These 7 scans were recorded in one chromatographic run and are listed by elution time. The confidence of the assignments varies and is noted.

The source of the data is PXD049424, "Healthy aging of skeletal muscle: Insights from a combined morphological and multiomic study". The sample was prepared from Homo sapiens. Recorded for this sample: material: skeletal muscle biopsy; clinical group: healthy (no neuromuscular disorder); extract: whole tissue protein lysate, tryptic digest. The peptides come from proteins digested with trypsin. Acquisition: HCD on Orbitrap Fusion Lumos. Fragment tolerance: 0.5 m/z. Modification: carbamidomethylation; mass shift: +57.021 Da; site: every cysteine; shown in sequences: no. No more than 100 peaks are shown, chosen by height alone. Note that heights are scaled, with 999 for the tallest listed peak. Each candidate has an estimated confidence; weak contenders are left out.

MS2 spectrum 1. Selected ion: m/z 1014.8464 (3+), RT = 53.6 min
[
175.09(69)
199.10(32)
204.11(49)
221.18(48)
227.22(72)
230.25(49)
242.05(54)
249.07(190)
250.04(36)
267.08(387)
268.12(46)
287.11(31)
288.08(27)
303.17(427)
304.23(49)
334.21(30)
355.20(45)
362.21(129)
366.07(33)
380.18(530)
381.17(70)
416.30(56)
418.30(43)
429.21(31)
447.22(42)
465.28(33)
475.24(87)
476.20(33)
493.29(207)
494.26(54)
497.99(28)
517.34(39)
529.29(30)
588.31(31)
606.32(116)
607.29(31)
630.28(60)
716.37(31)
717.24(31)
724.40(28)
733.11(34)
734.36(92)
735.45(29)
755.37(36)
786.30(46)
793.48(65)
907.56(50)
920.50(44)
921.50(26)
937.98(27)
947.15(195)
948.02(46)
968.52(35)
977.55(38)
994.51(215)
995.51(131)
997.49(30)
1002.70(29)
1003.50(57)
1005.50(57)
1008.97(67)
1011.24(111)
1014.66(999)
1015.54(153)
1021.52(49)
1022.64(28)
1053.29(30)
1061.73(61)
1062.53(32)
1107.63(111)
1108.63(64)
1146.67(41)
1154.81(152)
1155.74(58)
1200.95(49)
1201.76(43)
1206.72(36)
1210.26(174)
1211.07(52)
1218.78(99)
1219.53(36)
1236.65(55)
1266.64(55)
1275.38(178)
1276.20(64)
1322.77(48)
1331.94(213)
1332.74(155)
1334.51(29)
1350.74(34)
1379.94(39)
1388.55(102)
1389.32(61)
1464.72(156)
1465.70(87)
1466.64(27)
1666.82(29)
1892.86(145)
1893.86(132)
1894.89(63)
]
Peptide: EHIIIQWTKPESDGGNEISNYLVDKR isolated at M+1 (40%); EHIIIQ(+0.98)WTKPESDGGNEISNYLVDKR (15%); EHIIIQWTKPESDGGN(+0.98)EISNYLVDKR (10%)
Ion assignments (first sequence):
y1 +R 175.09
y2 +K 303.17
y3 +D 418.30
y4 +V 517.34
y5 +L 630.28
y6 +Y 793.48
y7 +N 907.56
y8 +S 994.51
y8(2+) 497.99
y9 +I 1107.63
y10 +E 1236.65
y11 +N 1350.74
y13 +GG 1464.72
y13(2+) 733.11
y15 +SD 1666.82
y17 +PE 1892.86
y17(2+) 947.15
y18(2+) +K 1011.24
y19(2+) +T 1061.73
y20(2+) +W 1154.81
y21(2+) +Q 1218.78
y22(2+) +I 1275.38
y23(2+) +I 1331.94
y24(2+) +I 1388.55
b2 +EH 267.08
b3 +I 380.18
b4 +I 493.29
b5 +I 606.32
b6 +Q 734.36
b7 +W 920.50
b8 +T 1021.52
b21(2+) 1206.72
y8-NH3 977.55
y10-NH3 1219.53
y17-H2O(2+) 937.98
y23-H2O(2+) 1322.77
b2-H2O 249.07
b3-H2O 362.21
b4-H2O 475.24
b5-H2O 588.31
b6-H2O 716.37
b8-H2O 1003.50
a4 465.28
b3+i 381.17
b4-H2O+i 476.20
b4+i 494.26
b5+i 607.29
b6+i 735.45
b7+i 921.50
y8+i 995.51
b8+i 1022.64
y9+i 1108.63
y13+i 1465.70
y17+i 1893.86

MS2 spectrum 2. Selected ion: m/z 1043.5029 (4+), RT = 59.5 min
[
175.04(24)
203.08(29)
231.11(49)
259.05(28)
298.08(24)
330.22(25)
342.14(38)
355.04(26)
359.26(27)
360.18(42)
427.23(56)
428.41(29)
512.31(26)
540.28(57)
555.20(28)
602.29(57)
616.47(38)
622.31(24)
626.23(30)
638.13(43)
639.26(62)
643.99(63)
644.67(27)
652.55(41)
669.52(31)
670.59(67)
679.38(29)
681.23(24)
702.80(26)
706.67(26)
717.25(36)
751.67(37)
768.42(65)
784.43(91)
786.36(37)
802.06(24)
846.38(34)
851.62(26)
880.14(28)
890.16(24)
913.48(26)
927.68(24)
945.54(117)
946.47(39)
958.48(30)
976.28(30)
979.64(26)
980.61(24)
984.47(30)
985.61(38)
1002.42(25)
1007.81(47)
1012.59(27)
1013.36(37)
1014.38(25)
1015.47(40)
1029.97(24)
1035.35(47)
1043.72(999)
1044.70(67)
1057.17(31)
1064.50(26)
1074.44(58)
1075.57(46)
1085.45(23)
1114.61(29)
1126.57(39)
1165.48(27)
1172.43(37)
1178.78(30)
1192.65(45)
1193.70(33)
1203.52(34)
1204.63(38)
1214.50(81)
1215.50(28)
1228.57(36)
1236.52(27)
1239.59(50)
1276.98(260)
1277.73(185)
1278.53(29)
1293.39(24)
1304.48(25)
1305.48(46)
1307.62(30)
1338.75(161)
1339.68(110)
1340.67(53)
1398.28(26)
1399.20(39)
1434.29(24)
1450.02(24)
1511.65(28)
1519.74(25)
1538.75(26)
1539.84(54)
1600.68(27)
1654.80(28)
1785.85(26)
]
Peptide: TEEQKTEVEETAGSVPAEELVEMDAEPQ(+0.98)EAEPAKELVK (40%); TEEQKTEVEETAGSVPAEELVEMDAEPQEAEPAKELVK isolated at M+1 (30%)
Ion assignments (first sequence):
y3 +LVK 359.26
y5 +KE 616.47
y7 +PA 784.43
y8 +E 913.48
y9 +A 984.47
y14 1539.84
y15 +D 1654.80
y16 +M 1785.85
y19(2+) +LVE 1064.50
y23(2+) 1276.98
y27(2+) 1434.29
b2 +TE 231.11
b3 +E 360.18
b6 +QKT 717.25
b7 +E 846.38
b8 +V 945.54
b9 +E 1074.44
b10 +E 1203.52
b10(2+) 602.29
b11 +T 1304.48
b14 +AGS 1519.74
y6-H2O 669.52
b15-H2O 1600.68
a2 203.08
b8+i 946.47
b9+i 1075.57

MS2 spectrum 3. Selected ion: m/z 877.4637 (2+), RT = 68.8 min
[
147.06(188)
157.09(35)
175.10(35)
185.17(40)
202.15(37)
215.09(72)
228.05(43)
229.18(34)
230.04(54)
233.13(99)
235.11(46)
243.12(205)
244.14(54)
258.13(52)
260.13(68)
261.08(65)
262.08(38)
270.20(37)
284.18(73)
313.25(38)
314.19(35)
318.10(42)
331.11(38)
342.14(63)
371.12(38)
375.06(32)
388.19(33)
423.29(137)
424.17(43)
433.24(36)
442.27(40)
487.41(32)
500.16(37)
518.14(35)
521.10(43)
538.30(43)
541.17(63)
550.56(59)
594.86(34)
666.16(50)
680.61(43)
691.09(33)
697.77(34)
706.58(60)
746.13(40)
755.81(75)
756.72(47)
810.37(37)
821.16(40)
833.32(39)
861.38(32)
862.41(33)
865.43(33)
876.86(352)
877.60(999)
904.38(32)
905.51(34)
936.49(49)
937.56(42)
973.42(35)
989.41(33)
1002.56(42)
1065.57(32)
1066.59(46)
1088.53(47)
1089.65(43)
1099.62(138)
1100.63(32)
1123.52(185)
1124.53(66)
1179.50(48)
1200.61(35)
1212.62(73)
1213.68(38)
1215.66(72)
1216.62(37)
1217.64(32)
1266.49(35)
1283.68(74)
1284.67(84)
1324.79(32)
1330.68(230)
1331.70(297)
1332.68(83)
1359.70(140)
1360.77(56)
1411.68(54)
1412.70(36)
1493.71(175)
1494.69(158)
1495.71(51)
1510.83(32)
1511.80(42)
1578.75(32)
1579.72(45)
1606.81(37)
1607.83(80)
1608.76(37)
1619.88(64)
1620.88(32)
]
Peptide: LEVQAFERIEDYIK isolated at M+1 (99%)
From protein: Calsequestrin-2 (CASQ2, O14958)
Ion assignments:
y1 +K 147.06
y2 +I 260.13
y3 +Y 423.29
y4 +D 538.30
y7 +RIE 936.49
y8 +E 1065.57
y9 +F 1212.62
y10 +A 1283.68
y11 +Q 1411.68
y11(2+) 706.58
y12 +V 1510.83
b2 +LE 243.12
b3 +V 342.14
b5 +QA 541.17
b8 +FER 973.42
b10 +IE 1215.66
b11 +D 1330.68
b12 +Y 1493.71
b13 +I 1606.81
a2 215.09
a4 442.27
y3+i 424.17
y9+i 1213.68
b10+i 1216.62
y11+i 1412.70
b12+i 1494.69

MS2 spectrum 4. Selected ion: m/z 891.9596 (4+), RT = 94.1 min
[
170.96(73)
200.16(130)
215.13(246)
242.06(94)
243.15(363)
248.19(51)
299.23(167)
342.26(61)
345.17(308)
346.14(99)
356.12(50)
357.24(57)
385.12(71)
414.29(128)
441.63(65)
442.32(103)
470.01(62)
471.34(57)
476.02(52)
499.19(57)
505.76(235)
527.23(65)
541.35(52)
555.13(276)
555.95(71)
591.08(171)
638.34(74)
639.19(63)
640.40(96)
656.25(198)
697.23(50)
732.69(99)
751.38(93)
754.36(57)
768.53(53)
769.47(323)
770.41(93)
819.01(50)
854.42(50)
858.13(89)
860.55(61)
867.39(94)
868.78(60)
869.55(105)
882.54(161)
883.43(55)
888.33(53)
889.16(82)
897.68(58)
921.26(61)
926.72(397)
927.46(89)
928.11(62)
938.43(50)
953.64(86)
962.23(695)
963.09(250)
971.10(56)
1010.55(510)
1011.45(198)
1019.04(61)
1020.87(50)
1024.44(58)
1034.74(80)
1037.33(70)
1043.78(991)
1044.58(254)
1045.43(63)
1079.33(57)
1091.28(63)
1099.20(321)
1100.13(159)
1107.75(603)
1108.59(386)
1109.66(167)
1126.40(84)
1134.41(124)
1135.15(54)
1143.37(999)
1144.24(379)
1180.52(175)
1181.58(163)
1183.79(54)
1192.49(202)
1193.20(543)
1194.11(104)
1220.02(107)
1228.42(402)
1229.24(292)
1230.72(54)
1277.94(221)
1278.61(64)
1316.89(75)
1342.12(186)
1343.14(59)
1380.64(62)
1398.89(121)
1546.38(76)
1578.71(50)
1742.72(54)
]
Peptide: LEIGQDLIQVAVAQYADTVRPEFYFNTHPTK isolated at M+1 (35%); LEIGQDLIQVAVAQ(+0.98)YADTVRPEFYFNTHPTK (25%); LEIGQDLIQVAVAQYADTVR(+0.98)PEFYFNTHPTK (15%)
Ion assignments (first sequence):
y2 +TK 248.19
y3 +P 345.17
y6 +NTH 697.23
y11 1380.64
y15(2+) 926.72
y16(2+) +A 962.23
y17(2+) +Y 1043.78
y18(2+) +Q 1107.75
y19(2+) +A 1143.37
y20(2+) +V 1192.49
y21(2+) +A 1228.42
y22(2+) +V 1277.94
y23(2+) +Q 1342.12
b2 +LE 243.15
b3 +I 356.12
b5 +GQ 541.35
b6 +D 656.25
b7 +L 769.47
b8 +I 882.54
b9 +Q 1010.55
b9(2+) 505.76
b11 +VA 1180.52
b12(2+) +V 640.40
y17-H2O(2+) 1034.74
b6-H2O 638.34
b7-H2O 751.38
a2 215.13
b7+i 770.41
b8+i 883.43
b9+i 1011.45
b11+i 1181.58

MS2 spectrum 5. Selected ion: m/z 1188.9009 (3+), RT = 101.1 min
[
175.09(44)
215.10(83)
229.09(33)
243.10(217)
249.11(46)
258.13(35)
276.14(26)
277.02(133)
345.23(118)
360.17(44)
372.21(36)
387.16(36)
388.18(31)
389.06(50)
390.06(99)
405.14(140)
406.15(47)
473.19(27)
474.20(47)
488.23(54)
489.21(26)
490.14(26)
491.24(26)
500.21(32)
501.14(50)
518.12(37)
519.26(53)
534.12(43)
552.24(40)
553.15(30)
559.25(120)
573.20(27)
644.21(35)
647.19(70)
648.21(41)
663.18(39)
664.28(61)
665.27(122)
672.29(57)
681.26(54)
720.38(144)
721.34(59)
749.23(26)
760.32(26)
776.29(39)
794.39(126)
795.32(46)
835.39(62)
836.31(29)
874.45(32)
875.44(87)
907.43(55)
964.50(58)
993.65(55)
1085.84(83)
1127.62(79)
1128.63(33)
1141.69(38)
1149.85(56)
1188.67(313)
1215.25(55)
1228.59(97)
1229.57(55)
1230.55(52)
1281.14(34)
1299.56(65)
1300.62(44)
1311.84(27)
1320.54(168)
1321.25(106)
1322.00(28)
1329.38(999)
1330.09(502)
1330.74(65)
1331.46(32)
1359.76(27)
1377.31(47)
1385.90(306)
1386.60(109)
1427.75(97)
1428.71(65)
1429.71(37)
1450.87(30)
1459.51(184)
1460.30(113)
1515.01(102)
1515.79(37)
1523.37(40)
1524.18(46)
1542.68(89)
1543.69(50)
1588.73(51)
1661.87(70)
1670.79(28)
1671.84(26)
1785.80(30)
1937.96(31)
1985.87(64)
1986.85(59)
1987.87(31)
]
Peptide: IEFEQFLPMMQAISNNKDQATYEDFVEGLR isolated at M+1 (40%); IEFEQFLPMMQAISNNKDQ(+0.98)ATYEDFVEGLR (25%); IEFEQFLPMMQAISNN(+0.98)KDQATYEDFVEGLR (10%)
Ion assignments (first sequence):
y1 +R 175.09
y3 +GL 345.23
y4 +E 474.20
y6 +FV 720.38
y7 +D 835.39
y8 +E 964.50
y9 +Y 1127.62
y10 +T 1228.59
y11 +A 1299.56
y12 +Q 1427.75
y13 +D 1542.68
y14 +K 1670.79
y17 +SNN 1985.87
y17(2+) 993.65
y19(2+) +AI 1085.84
y21(2+) +MQ 1215.25
y23(2+) +PM 1329.38
y24(2+) +L 1385.90
y25(2+) +F 1459.51
y26(2+) +Q 1523.37
b2 +IE 243.10
b3 +F 390.06
b4 +E 519.26
b5 +Q 647.19
b6 +F 794.39
b7 +L 907.43
b3-H2O 372.21
b4-H2O 501.14
b6-H2O 776.29
a2 215.10
a4 491.24
y23-NH3(2+) or y23-H2O(2+) 1320.54
y6+i 721.34
b6+i 795.32
y7+i 836.31
y9+i 1128.63
y10+i 1229.57
y12+i 1428.71
y13+i 1543.69
y14+i 1671.84
y17+i 1986.85

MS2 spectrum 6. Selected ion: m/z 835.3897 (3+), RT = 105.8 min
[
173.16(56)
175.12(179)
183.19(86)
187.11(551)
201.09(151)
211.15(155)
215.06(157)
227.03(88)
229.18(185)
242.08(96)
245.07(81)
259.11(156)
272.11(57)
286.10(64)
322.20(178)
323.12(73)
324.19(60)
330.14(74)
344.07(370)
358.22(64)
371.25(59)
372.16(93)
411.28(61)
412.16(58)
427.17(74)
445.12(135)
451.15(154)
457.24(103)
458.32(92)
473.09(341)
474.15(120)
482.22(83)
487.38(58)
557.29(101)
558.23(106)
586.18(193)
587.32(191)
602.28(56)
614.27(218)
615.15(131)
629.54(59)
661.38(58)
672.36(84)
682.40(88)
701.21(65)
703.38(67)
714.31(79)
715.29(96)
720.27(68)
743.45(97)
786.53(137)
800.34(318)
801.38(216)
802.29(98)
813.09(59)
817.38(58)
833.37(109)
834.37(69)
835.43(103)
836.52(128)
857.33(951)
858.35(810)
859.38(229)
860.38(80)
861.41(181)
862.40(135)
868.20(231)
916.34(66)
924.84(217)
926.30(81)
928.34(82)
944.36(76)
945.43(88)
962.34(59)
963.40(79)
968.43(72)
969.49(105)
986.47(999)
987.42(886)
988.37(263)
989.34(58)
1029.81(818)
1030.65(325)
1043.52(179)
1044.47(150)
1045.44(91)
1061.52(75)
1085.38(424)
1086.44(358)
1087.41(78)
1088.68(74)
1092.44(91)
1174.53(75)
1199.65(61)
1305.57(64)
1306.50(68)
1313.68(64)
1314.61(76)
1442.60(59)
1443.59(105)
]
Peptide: DVEELQFTVEDLVEGGEYEFR isolated at M+1 (90%)
From protein: Titin (TTN, Q8WZ42)
Ion assignments:
y1 +R 175.12
y2 +F 322.20
y3 +E 451.15
y4 +Y 614.27
y5 +E 743.45
y5(2+) 372.16
y6 +G 800.34
y7 +G 857.33
y8 +E 986.47
y9 +V 1085.38
y11 +DL 1313.68
y12 +E 1442.60
b2 +DV 215.06
b3 +E 344.07
b4 +E 473.09
b5 +L 586.18
b6 +Q 714.31
b7 +F 861.41
b8 +T 962.34
b9 +V 1061.52
b11 +ED 1305.57
y8-H2O 968.43
b8-H2O 944.36
b9-H2O 1043.52
a2 187.11
a4 445.12
a5 558.23
a7 833.37
b17(2+) or b8-NH3 945.43
b4+i 474.15
y9+i 1086.44

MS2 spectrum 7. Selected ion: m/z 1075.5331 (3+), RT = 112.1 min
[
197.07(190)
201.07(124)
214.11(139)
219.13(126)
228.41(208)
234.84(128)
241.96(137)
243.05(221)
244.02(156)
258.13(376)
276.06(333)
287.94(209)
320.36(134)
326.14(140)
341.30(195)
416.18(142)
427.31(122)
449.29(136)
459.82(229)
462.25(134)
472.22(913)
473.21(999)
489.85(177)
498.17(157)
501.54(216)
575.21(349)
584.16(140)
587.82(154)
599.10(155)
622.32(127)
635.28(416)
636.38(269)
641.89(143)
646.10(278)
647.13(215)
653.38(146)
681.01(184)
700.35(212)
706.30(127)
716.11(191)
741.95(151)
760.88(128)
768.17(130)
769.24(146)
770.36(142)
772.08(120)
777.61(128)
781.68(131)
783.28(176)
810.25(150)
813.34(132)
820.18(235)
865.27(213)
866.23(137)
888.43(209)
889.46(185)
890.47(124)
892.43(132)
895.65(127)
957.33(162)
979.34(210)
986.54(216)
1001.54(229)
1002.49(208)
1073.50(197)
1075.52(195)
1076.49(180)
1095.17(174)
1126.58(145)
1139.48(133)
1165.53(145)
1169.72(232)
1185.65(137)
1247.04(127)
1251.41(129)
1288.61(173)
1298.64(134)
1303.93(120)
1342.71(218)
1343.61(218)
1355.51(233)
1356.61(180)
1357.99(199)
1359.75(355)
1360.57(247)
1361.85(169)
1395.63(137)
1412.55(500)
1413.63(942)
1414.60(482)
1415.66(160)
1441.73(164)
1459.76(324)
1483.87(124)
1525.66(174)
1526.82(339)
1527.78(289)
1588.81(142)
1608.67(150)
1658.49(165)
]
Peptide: AFAGDIANQLATDAVQILGGN(+0.98)GFNTEYPVEK (98%)
Precursor error: +3.1 ppm | From protein: Medium-chain specific acyl-CoA dehydrogenase, mitochondrial (ACADM, P11310)
Ion assignments:
y2 +EK 276.06
y4 +PV 472.22
y5 +Y 635.28
y7 +TE 865.27
y8 +N 979.34
y9 +F 1126.58
y11 +N(+0.98)G 1298.64
y12 +G 1355.51
y13 +G 1412.55
y14 +L 1525.66
y15(2+) +I 820.18
b2 +AF 219.13
b5 +AGD 462.25
b6 +I 575.21
b9 +ANQ 888.43
b10 +L 1001.54
b13 +ATD 1288.61
b14 +A 1359.75
y10-H2O 1165.53
b2-H2O 201.07
y7+i 866.23
y12+i 1356.61
b14+i 1360.57